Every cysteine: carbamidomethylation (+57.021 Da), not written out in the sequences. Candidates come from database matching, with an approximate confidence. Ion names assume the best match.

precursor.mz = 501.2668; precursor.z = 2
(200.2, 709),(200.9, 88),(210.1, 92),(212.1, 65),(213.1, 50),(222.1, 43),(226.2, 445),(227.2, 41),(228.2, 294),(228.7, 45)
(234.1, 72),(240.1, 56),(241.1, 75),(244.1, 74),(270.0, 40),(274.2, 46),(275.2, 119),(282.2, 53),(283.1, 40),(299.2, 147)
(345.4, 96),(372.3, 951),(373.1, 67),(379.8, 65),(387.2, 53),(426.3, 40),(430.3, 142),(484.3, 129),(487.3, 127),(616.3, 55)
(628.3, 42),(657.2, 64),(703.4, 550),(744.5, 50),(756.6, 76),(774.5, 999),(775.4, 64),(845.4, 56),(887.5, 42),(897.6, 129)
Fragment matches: 275.2: y2, 372.3: y3, 487.3: y4, 616.3: y5, 703.4: y6, 774.5: y7, 887.5: y8, 228.2: b2, 299.2: b3, 210.1: b2-H2O, 282.2: b3-NH3, 200.2: a2, 373.1: y3 isotope, 775.4: y7 isotope
Sequence: NLASEDPKK (prob. 0.99)
Modified residues: none
Theoretical neutral mass: 1000.5189 Da
Bonds covered: 7 of 8
Order not fixed by the main ion series: none

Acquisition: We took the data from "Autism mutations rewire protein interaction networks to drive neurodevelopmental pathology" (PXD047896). The specimen is from Homo sapiens. Sample conditions: method: Orbitrap Fusion Lumos, label-free. Proteolytic enzyme: trypsin. Fragmented using HCD. Fragment m/z values are accurate only to about 0.5.